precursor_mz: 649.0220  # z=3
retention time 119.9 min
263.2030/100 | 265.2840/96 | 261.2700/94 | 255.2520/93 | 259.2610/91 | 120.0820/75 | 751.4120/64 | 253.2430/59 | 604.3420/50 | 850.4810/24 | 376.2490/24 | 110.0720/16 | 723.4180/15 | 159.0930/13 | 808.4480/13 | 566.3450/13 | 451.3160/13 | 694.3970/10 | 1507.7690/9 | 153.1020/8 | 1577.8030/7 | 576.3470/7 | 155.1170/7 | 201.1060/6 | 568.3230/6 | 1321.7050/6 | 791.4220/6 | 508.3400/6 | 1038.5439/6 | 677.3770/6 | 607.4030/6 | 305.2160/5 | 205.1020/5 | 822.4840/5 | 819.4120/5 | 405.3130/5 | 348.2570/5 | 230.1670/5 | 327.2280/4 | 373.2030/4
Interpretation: (+304.21)-APMFVMGVNQDK(+304.21), secure
Mods: a TMTpro tag on the N-terminus and a TMTpro tag on K12; Formula: C74[13C]14H143N17[15N]4O23S2; Error: -0.8 ppm; Backbone bonds with an ion: 9 of 11; Observed mass: 1944.044 Da; Specificity: one end was not made by the enzyme
Fragment annotation:
120.0820 imm. F
305.2160 intact tag
348.2570 a1
376.2490 b1
451.3160 y1
566.3450 y2
576.3470 a3
604.3420 b3
677.3770 y3-NH3
694.3970 y3
723.4180 a4
751.4120 b4
791.4220 y4-NH3
808.4480 y4
822.4840 a5
850.4810 b5
1038.5439 b7

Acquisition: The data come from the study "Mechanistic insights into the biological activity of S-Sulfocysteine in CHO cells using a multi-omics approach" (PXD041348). Material from Cricetulus griseus was analysed. Sample conditions: run type: fraction series; strain: CHO-K1 GS; material: cells; extract: tryptic peptides, high pH reversed-phase fraction; fraction: fraction 4. The digestion used trypsin. MS/MS acquired on timsTOF Pro.